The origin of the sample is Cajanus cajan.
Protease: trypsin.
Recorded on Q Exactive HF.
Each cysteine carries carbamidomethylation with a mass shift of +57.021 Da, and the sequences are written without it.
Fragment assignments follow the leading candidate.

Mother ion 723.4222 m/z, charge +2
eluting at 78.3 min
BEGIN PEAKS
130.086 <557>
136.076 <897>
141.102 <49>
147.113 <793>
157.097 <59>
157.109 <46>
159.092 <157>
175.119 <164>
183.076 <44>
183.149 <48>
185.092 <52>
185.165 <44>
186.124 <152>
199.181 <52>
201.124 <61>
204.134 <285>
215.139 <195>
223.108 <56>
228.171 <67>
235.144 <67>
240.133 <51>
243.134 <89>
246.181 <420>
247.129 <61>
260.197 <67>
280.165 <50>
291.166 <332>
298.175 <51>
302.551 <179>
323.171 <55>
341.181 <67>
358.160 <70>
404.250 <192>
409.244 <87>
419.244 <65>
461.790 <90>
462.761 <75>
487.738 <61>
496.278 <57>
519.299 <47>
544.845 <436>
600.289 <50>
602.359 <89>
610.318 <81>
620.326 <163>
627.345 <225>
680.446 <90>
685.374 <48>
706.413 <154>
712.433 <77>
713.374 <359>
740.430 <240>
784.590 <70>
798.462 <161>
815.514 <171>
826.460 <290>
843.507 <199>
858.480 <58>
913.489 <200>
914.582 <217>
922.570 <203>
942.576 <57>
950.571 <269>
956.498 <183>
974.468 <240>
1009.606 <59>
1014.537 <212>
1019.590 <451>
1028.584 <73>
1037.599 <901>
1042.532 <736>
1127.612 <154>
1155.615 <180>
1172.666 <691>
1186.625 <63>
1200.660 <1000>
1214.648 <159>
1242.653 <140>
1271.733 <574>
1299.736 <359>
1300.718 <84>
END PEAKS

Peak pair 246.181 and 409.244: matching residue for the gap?
The two peaks differ by 163.063; this matches tyrosine (Y), residue mass 163.063.

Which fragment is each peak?
147.113	y1
246.181	y2
409.244	y3
496.278	y4
706.413	y6
544.845	y9++
602.359	y10++
243.134	b2
358.160	b3
627.345	b5
740.430	b6
419.244	b7++
950.571	b8
1037.599	b9
519.299	b9++
1200.660	b10
1299.736	b11
130.086	y1-NH3
228.171	y2-H2O
610.318	b5-NH3
1019.590	b9-H2O
215.139	a2
712.433	a6
922.570	a8
1009.606	a9
1172.666	a10
1271.733	a11
201.124	internal IS
280.165	internal PIS-H2O
298.175	internal PIS
136.076	Imm-Y

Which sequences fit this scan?
LEDLRIPISYVK (prob. 99%)

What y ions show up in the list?
y1, y2, y3, y4, y6, y9 and y10.

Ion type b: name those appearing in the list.
b2, b3, b5, b6, b7, b8, b9, b10 and b11.